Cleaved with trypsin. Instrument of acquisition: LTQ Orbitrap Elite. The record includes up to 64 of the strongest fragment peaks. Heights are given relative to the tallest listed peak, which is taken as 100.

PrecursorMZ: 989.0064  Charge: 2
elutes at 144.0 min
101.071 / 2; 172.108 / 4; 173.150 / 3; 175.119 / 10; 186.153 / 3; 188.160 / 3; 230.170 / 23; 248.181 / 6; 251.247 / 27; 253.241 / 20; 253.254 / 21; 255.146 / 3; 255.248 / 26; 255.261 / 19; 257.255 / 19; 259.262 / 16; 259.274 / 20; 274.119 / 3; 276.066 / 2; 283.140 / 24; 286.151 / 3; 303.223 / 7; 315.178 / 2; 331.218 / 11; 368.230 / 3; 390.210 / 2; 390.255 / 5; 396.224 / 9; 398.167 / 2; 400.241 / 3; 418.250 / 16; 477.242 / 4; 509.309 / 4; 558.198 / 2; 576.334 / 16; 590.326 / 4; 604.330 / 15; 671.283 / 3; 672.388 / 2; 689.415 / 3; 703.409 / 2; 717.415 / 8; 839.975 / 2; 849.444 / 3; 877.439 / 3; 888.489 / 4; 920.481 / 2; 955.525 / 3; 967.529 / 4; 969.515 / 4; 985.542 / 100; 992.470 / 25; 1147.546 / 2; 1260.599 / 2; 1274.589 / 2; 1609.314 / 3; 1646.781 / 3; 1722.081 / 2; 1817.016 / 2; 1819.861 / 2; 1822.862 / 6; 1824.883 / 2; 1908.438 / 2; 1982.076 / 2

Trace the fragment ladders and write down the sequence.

Precursor (2+) at m/z 989.0064: neutral mass 1975.998 Da.

y ladder from the C-terminus, baseline water + proton = 19.018:
y1 175.119: +156.101 = R
y3 390.210: +215.091 = perhaps N + T, or Q + S (order unknown)
y4 477.242: +87.032 = S
y5 590.326: +113.084 = L/I
y6 703.409: +113.083 = L/I
y8 888.489: +185.080 = perhaps A + N, or G + Q (order unknown)
y9 985.542: +97.053 = P
y11 1260.599: +275.057 = perhaps C(+57.02) + D (order unknown)
y? 1646.781: +386.182 = a stretch that the mass alone does not identify
Spacing between the final y ion and MH+: 330.22 = T with the terminal +229.16

b ions, from the N-terminus, starting at a proton (1.007):
b1 331.218: +330.211 = T with the terminal +229.16
b2 418.250: +87.032 = S
b3 604.330: +186.080 = W
b4 717.415: +113.085 = L/I
b5 877.439: +160.024 = C(+57.02)
b6 992.470: +115.031 = D

From these steps alone: [TMT6plex]-TSWLC[Carbamidomethyl]DP<185.080>LLS<215.091>R. L is written for L/I.

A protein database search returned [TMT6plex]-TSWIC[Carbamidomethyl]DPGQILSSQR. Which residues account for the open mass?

185.080: GQ, 185.080 by calculation
215.091: SQ, 215.091 by calculation
Peptide mass: 1975.999 Da (calculated).

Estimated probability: 99%
Fragment ions:
175.119 → y1
390.210 → y3
477.242 → y4
590.326 → y5
703.409 → y6
888.489 → y8
985.542 → y9
1260.599 → y11
1646.781 → y14
331.218 → b1
418.250 → b2
604.330 → b3
717.415 → b4
877.439 → b5
992.470 → b6
286.151 → y2-17
967.529 → y9-18
400.241 → b2-18
303.223 → a1
390.255 → a2
576.334 → a3
689.415 → a4
849.444 → a5
274.119 → internal-SW
276.066 → internal-C[Carbamidomethyl]D
283.140 → internal-PGQ
396.224 → internal-PGQI
398.167 → internal-DPGQ
509.309 → internal-PGQIL
101.071 → imm Q
230.170 → tag ion